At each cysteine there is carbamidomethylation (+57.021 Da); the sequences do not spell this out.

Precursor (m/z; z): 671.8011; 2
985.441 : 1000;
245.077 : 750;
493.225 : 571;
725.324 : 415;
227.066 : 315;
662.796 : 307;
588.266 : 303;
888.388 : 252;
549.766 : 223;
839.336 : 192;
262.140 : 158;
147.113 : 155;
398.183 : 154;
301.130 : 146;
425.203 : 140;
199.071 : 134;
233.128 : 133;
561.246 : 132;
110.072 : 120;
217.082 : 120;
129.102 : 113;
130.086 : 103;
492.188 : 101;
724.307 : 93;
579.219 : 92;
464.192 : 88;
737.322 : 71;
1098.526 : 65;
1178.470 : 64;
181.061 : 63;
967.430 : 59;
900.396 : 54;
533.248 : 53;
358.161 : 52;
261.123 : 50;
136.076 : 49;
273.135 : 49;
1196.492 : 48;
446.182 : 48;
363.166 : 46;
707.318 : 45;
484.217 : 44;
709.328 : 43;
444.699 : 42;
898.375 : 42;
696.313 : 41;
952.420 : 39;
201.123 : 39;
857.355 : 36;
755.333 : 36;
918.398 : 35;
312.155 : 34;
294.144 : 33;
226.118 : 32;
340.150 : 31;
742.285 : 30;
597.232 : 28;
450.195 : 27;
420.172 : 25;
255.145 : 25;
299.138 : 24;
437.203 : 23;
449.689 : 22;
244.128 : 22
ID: EDLPYHYYDK
Estimated probability: 99%
Competing matches: none found
Modified residues: none
Elemental formula: C63H83N13O20
Explained intensity: 88%
Protein match: Alpha-N-acetylneuraminate alpha-2,8-sialyltransferase ST8SIA3 (ST8SIA3, O43173)
Location: 332-341
Observed mass: 1341.588 Da
Stretches of unproven order: E1-D2
Identified fragments:
ion	m/z
imm H	110.072
y1-H2O	129.102
y1-NH3	130.086
imm Y	136.076
y1	147.113
a2	217.082
b2-H2O	227.066
int(PY-CO)	233.128
y2-H2O	244.128
b2	245.077
int(PY)	261.123
y2	262.140
int(YH-CO)	273.135
int(YH)	301.130
b3-H2O	340.150
b3	358.161
y5 2+	363.166
int(PYH)	398.183
y3	425.203
b4-H2O	437.203
y6 2+	444.699
int(YHY)	464.192
y7-H2O 2+	484.217
y7 2+	493.225
y8 2+	549.766
int(PYHY)	561.246
int(HYYD)	579.219
y4	588.266
precursor-H2O 2+	662.796
y5-H2O	707.318
int(PYHYY)	724.307
y5	725.324
b6-H2O	737.322
b6	755.333
int(PYHYYD)	839.336
y6	888.388
b7-H2O	900.396
b7	918.398
y7-H2O	967.430
y7	985.441
y8	1098.526
b9-H2O	1178.470
b9	1196.492

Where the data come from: Sample origin: Homo sapiens. Peptides were produced with trypsin as the protease. Frag. method: HCD.